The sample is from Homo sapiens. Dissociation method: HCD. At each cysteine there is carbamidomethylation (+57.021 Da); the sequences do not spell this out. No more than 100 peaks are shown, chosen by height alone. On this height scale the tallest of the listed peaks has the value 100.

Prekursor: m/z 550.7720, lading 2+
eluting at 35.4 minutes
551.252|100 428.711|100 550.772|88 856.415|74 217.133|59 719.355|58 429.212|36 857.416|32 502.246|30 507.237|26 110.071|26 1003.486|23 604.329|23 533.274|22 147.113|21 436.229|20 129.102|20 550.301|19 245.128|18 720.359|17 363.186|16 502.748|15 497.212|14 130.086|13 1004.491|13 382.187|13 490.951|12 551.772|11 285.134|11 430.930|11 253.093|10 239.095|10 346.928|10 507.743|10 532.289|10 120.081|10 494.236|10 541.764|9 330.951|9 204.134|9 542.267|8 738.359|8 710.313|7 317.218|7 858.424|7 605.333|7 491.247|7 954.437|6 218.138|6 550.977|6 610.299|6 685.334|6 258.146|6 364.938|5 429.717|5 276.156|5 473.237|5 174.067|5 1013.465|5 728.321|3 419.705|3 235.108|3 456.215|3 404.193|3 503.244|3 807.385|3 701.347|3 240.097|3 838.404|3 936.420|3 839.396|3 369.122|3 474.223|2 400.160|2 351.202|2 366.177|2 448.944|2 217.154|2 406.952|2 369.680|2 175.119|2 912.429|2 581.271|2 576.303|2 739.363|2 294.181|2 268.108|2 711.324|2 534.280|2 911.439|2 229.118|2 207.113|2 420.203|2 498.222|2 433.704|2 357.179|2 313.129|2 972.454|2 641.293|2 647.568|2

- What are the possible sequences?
  * PFHDLQSEK	0.99

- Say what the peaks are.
  428.711 y7++, 550.772 parent++, 856.415 y7, 217.133 a2, 719.355 y6, 429.212 y7++ 13C, 857.416 y7 13C, 502.246 y8++, 110.071 Imm-H, 1003.486 y8, 604.329 y5, 147.113 y1, 129.102 y1-H2O, 245.128 b2, 720.359 y6 13C, 363.186 y3, 502.748 y8++ 13C, 497.212 b4, 130.086 y1-NH3, 1004.491 y8 13C, 382.187 b3, 285.134 int(FH), 253.093 int(HD), 120.081 Imm-F, 494.236 int(HDLQ), 541.764 parent-H2O++, 542.267 parent-H2O++ 13C, 738.359 b6, 858.424 y7 13C2, 605.333 y5 13C, 491.247 y4, 954.437 b8, 218.138 a2 13C, 610.299 b5, 258.146 y2-H2O, 429.717 y7++ 13C2, 276.156 y2, 473.237 y4-H2O, 419.705 y7-H2O++, 404.193 b7-H2O++, 807.385 b7-H2O, 701.347 y6-H2O, 838.404 y7-H2O, 936.420 b8-H2O, 839.396 y7-NH3, 474.223 y4-NH3, 400.160 int(FHD), 366.177 int(HDL), 369.680 b6++, 739.363 b6 13C, 229.118 int(DL), 420.203 y7-H2O++ 13C, 357.179 int(DLQ)

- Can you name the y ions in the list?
  y1, y2, y3, y4, y5, y6, y7 and y8.

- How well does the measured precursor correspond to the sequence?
  The calculated m/z equals 550.7722; accordingly, the error equals -0.3 ppm.